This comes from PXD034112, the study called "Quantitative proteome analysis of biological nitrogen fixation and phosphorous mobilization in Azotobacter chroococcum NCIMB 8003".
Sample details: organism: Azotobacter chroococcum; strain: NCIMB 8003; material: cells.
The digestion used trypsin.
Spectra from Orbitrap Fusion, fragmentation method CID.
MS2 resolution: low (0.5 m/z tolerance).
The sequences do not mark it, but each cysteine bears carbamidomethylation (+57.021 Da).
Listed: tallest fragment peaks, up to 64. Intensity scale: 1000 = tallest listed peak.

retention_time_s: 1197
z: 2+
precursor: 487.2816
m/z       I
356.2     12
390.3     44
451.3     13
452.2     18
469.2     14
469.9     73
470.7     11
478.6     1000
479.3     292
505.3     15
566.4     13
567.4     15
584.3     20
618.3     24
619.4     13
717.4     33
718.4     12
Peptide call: QKVLDTGGR
Reliability: 99%
Not ruled out: none in contention
Modified residues: none; Share of listed intensity explained: 70%; Bond coverage: 3 of 8; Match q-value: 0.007; Order not fixed by the main ion series: Q1-K2, L4-D5, T6-R9
Fragment annotation:
precursor-H2O^2: 478.6
y4: 390.3
y7: 717.4
y6: 618.3
b5: 584.3
y7 iso1: 718.4